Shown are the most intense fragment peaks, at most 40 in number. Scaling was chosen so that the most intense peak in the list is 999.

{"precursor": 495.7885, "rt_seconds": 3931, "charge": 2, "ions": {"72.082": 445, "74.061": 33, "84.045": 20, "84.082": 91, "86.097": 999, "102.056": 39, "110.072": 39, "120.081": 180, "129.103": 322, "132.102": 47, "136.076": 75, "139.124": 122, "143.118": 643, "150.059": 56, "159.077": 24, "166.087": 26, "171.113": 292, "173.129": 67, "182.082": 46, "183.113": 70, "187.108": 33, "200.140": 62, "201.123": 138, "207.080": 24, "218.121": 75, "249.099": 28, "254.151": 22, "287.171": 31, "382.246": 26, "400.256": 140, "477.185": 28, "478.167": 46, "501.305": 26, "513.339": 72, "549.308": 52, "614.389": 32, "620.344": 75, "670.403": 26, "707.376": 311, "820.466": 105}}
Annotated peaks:
y1 +I: 132.102
y5: 549.308
y6 +A: 620.344
y7 +S: 707.376
y8 +I: 820.466
b2 +IG: 171.113
y2-H2O: 201.123
a2: 143.118
SA internal: 159.077
AK internal: 200.140
SAK internal: 287.171
ISAK internal: 400.256
imm(K-NH3): 84.082
imm(L/I): 86.097
Candidate: IGISAKAMSI
Posterior probability: 45%
Alternative assignments: AVISAKLTGM (prob. 40%)

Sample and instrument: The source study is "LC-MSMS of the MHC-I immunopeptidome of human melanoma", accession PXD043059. Sample source (organism): Homo sapiens. Experimental condition: extract: MHC class I immunoprecipitated peptides. Enzyme field: none; sample not digested. The spectra were recorded on orbitrap.